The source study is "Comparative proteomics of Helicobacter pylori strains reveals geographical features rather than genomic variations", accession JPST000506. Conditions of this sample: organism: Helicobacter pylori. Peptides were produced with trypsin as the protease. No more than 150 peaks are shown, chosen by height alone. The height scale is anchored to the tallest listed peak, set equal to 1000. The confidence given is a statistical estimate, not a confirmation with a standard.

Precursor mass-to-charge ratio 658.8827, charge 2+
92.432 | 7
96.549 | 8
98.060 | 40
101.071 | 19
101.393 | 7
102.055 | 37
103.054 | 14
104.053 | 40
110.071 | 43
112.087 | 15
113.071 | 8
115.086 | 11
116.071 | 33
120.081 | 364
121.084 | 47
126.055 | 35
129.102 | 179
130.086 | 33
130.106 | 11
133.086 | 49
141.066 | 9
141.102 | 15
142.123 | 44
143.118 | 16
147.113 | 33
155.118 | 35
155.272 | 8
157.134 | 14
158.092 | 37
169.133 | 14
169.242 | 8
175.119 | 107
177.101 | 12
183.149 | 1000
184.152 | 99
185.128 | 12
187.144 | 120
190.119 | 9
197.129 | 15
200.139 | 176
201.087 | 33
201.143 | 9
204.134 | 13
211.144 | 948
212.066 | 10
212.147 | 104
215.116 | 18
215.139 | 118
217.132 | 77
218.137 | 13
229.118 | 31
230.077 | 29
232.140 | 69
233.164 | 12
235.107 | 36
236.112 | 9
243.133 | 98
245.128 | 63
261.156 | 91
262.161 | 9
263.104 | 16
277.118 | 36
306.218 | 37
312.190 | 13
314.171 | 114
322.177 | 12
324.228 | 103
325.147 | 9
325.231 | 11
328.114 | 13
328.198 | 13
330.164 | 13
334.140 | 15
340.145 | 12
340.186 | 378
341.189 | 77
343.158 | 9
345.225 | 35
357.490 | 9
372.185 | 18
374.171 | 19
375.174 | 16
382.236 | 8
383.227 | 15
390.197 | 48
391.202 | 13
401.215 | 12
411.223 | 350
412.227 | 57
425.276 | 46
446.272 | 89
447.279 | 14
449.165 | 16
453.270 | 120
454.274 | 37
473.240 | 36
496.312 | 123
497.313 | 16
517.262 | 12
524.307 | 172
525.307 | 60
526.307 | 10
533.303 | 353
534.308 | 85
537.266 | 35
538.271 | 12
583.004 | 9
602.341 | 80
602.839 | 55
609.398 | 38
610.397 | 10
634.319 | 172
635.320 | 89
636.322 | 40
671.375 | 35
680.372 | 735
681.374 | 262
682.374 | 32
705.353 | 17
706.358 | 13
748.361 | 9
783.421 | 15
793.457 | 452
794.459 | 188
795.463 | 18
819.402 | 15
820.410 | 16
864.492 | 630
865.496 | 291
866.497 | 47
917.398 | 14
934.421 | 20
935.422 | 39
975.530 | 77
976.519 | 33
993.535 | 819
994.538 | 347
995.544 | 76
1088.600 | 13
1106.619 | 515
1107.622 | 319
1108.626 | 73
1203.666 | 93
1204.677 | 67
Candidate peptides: {"LPLEALFSTLGR": "confident"}
Chemical formula: C61H101N15O17
Theoretical neutral mass: 1315.7500 Da
Bonds covered: 11 of 11
Precursor neutral mass: 1315.751 Da
Explained peaks:
102.055: immonium E
112.087: immonium R-NH3
120.081: immonium F
121.084: immonium F isotope
157.134: internal-AL-CO
158.092: y1-NH3+
175.119: y1+
183.149: a2+
184.152: a2+ isotope
185.128: internal-AL
187.144: internal-TL-CO
197.129: internal-TL-H2O
201.087: internal-EA
211.144: b2+
212.147: b2+ isotope
215.116: y2-NH3+
215.139: internal-TL
232.140: y2+
235.107: internal-FS
236.112: internal-FS isotope
243.133: internal-LE
306.218: b3-H2O+
314.171: internal-LEA
322.177: internal-PLE-H2O
324.228: b3+
325.231: b3+ isotope
328.198: y3-NH3+
340.186: internal-PLE
341.189: internal-PLE isotope
345.225: y3+
411.223: internal-PLEA
412.227: internal-PLEA isotope
425.276: a4+
446.272: y4+
447.279: y4+ isotope
453.270: b4+
454.274: b4+ isotope
496.312: a5+
497.313: a5+ isotope
524.307: b5+
525.307: b5+ isotope
526.307: b5+ 2nd isotope
533.303: y5+
534.308: y5+ isotope
602.341: y11++
602.839: y11++ isotope
671.375: internal-PLEALF
680.372: y6+
681.374: y6+ isotope
682.374: y6+ 2nd isotope
793.457: y7+
794.459: y7+ isotope
795.463: y7+ 2nd isotope
864.492: y8+
865.496: y8+ isotope
866.497: y8+ 2nd isotope
975.530: y9-H2O+
993.535: y9+
994.538: y9+ isotope
995.544: y9+ 2nd isotope
1088.600: y10-H2O+
1106.619: y10+
1107.622: y10+ isotope
1108.626: y10+ 2nd isotope
1203.666: y11+
1204.677: y11+ isotope